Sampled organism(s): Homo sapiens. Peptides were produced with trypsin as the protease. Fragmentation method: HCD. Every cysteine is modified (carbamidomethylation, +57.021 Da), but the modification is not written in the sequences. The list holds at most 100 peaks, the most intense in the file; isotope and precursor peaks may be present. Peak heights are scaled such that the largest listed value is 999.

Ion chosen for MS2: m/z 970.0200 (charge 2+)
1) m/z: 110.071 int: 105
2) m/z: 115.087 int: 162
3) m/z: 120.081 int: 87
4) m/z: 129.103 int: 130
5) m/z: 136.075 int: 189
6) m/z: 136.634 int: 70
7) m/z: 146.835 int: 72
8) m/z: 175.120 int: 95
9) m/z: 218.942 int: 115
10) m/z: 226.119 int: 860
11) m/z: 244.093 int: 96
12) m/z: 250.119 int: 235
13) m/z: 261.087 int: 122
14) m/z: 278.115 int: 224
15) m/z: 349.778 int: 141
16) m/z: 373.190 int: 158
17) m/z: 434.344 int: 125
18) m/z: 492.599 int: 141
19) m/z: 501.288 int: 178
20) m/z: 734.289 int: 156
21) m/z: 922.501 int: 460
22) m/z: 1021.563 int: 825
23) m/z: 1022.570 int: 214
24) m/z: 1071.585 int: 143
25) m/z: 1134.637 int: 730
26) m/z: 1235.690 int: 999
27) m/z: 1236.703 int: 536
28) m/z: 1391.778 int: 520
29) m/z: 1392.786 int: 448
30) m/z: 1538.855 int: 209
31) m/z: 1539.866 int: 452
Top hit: SSPQFGVTLVTYELLQR at M+1
Conf.: probable
Formula: C88H140N22O27
Monoisotopic mass: 1937.0258 Da
Matched intensity: 74%
Cleavages seen: 7 of 16
Protein match: Electrogenic aspartate/glutamate antiporter SLC25A12, mitochondrial (SLC25A12, O75746)
Location: 587-603
Protein's organism: Homo sapiens
Order not shown by the fragments: S1-Q4, G6-V7, T11-Q16
Assigned peaks: Imm-F at 120.081, Imm-Y at 136.075, y_1 at 175.120, internal-PQ at 226.119, y_7 at 922.501, y_8 at 1021.563, y_8 isotope at 1022.570, y_9 at 1134.637, y_10 at 1235.690, y_10 isotope at 1236.703, y_12 at 1391.778, y_12 isotope at 1392.786, y_13 at 1538.855, y_13 isotope at 1539.866